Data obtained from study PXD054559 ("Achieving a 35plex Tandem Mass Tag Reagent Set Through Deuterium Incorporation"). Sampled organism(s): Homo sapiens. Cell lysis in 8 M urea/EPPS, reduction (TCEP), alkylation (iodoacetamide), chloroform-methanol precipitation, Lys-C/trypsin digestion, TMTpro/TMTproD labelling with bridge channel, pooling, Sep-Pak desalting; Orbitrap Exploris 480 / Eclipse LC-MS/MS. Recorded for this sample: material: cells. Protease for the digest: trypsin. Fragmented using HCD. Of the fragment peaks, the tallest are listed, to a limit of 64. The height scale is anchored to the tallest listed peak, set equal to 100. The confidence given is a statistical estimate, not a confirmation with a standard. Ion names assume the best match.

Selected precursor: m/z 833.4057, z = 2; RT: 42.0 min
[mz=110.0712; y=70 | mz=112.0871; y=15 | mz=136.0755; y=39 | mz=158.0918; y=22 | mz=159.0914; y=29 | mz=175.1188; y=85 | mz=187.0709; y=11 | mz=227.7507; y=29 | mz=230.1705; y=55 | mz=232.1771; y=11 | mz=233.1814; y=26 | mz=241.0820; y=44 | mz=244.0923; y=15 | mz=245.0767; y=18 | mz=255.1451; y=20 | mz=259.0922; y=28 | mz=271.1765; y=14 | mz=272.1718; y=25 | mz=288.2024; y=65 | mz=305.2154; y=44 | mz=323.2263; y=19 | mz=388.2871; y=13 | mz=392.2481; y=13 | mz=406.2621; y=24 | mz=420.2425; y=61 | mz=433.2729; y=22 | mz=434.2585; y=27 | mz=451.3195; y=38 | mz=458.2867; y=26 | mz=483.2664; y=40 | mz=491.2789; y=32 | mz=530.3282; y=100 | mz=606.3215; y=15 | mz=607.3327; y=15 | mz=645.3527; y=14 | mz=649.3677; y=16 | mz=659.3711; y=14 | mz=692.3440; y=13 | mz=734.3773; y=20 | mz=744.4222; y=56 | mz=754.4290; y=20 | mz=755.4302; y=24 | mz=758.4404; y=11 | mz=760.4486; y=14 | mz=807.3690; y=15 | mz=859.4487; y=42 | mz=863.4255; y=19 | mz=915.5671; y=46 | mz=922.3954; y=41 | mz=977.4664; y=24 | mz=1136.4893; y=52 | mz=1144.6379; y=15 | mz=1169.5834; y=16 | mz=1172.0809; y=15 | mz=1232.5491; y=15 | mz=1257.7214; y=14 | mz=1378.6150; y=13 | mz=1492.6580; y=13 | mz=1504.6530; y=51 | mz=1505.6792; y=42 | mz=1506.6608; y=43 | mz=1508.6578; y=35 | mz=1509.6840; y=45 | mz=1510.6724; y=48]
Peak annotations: 175.1188: y1 +R, 288.2024: y2 +L, 530.3282: y4 +LE, 645.3527: y5 +D, 744.4222: y6 +V, 859.4487: y7 +D, 1232.5491: y10 +EED, 434.2585: b1 +[TMTpro]-E, 692.3440: b3 +EE, 807.3690: b4 +D, 922.3954: b5 +D, 1136.4893: b7 +VD, 1378.6150: b9 +LE, 158.0918: y1-NH3, 271.1765: y2-NH3, 406.2621: a1, 112.0871: R-NH3 immonium, 305.2154: cleaved tag
Possible sequences: {"[TMTpro]-EEEDDVDLELR": "90%"}
PTMs: a TMTpro tag on the N-terminus
Chemical formula: C63[13C]7H113N15[15N]2O29
Calculated monoisotopic mass: 1664.8066 Da
Precursor mass error: -5.8 ppm
Intensity explained: 34%
Protein's organism: Homo sapiens